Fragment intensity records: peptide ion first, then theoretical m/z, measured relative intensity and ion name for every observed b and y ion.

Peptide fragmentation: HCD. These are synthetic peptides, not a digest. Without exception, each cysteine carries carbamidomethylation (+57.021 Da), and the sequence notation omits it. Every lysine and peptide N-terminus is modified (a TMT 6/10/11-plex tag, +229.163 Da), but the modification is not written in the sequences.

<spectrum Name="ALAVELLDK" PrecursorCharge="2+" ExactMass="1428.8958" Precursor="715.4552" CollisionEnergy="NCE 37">
<MZ>301.207 376.276 414.291 485.328 491.303 584.397 604.387 713.440 717.471 826.524 846.513 939.608 945.582 1016.619 1054.635 1129.703</MZ>
<rel>609 999 519 659 270 360 230 460 220 250 210 100 150 170 180 110</rel>
<ion>"b1" "y1" "b2" "b3" "y2" "b4" "y3" "b5" "y4" "b6" "y5" "b7" "y6" "y7" "b8" "y8"</ion>
</spectrum>

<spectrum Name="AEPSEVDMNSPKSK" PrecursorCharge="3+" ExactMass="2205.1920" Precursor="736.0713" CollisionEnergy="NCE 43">
<MZ>301.207 376.276 430.250 459.313 463.308 502.829 527.303 559.850 614.335 625.371 682.884 732.418 743.377 820.566 840.456 842.446 888.982 917.618 957.473 1004.650 1088.513 1118.693 1202.556 1249.734 1364.761</MZ>
<rel>729 260 999 290 270 110 80 70 130 210 30 30 360 40 20 70 60 200 310 70 50 40 50 20 20</rel>
<ion>"b1" "y1" "b2" "y4^2" "y2" "y5^2" "b3" "y6^2" "b4" "y7^2" "y8^2" "y9^2" "b5" "y3" "y11^2" "b6" "y12^2" "y4" "b7" "y5" "b8" "y6" "b9" "y7" "y8"</ion>
</spectrum>

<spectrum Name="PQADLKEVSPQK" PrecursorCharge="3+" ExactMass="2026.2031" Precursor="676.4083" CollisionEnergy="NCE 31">
<MZ>301.197 344.713 376.276 455.282 504.334 526.319 556.347 601.387 620.869 637.398 641.346 670.403 688.419 693.940 713.919 751.453 754.430 762.445 786.972 787.488 826.475 851.001 916.530 1240.730 1273.788 1339.799 1426.831</MZ>
<rel>60 20 150 70 30 50 150 440 410 60 709 759 390 999 539 90 40 20 120 230 90 50 100 20 10 20 30</rel>
<ion>"y3^2" "y4^2" "y1" "b2" "y2" "b3" "b6^2" "y3" "b7^2" "y7^2" "b4" "b8^2" "y4" "y8^2" "b9^2" "y9^2" "b5" "b10^2" "y10^2" "y5" "b11^2" "y11^2" "y6" "b7" "y7" "b8" "b9"</ion>
</spectrum>